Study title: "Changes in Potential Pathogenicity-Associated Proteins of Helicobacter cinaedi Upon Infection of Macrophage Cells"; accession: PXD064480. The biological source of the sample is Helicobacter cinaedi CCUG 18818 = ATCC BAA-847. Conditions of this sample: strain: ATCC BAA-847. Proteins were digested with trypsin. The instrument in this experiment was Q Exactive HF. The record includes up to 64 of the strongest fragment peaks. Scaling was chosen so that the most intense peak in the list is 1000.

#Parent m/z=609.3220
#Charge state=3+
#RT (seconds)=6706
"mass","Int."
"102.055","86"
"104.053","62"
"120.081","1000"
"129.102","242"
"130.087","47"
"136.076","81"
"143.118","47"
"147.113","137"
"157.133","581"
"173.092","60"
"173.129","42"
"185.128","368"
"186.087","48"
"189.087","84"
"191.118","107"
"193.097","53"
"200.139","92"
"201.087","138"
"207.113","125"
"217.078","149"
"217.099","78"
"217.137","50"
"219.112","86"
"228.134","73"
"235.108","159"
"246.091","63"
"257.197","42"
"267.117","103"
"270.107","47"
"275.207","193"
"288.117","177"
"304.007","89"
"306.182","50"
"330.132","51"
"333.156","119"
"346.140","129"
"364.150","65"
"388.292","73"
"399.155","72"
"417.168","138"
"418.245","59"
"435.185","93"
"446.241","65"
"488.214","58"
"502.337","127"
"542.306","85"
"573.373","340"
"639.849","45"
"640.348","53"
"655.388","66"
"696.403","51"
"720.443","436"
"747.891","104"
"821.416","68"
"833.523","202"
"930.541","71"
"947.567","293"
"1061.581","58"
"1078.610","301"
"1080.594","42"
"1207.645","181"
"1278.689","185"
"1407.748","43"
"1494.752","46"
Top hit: LAFSEAEMNLFANIKK
ID confidence: very strong
Theoretical neutral mass: 1824.9444 Da
From protein: Glycolate oxidase (glcD, A0AAI8MPB1)
Species: Helicobacter cinaedi
Identified fragments: 102.055 (immonium E), 104.053 (immonium M), 120.081 (immonium F), 129.102 (y(1)-H2O+), 130.087 (y(1)-NH3+), 147.113 (y(1)+), 157.133 (a(2)+), 173.092 (int(EA-CO)), 185.128 (b(2)+), 186.087 (int(AN)), 191.118 (int(AF-CO)), 200.139 (int(NL-CO)), 201.087 (int(EA)), 207.113 (int(FS-CO)), 217.099 (int(FS-H2O)), 219.112 (int(AF)), 228.134 (int(NL)), 235.108 (int(FS)), 246.091 (int(MN)), 257.197 (y(2)-H2O+), 270.107 (int(SEA-H2O)), 275.207 (y(2)+), 288.117 (int(SEA)), 330.132 (int(EAE)), 333.156 (int(FAN)), 346.140 (int(FSE-H2O)), 364.150 (int(FSE)), 388.292 (y(3)+), 435.185 (int(AFSE)), 446.241 (int(NLFA)), 488.214 (int(EMNL)), 502.337 (y(4)+), 573.373 (y(5)+), 639.849 (y(11)++), 640.348 (y(11)++ isotope), 720.443 (y(6)+), 747.891 (y(13)++), 821.416 (y(14)++), 833.523 (y(7)+), 930.541 (y(8)-NH3+), 947.567 (y(8)+), 1061.581 (y(9)-NH3+), 1078.610 (y(9)+), 1207.645 (y(10)+), 1278.689 (y(11)+), 1407.748 (y(12)+), 1494.752 (y(13)+)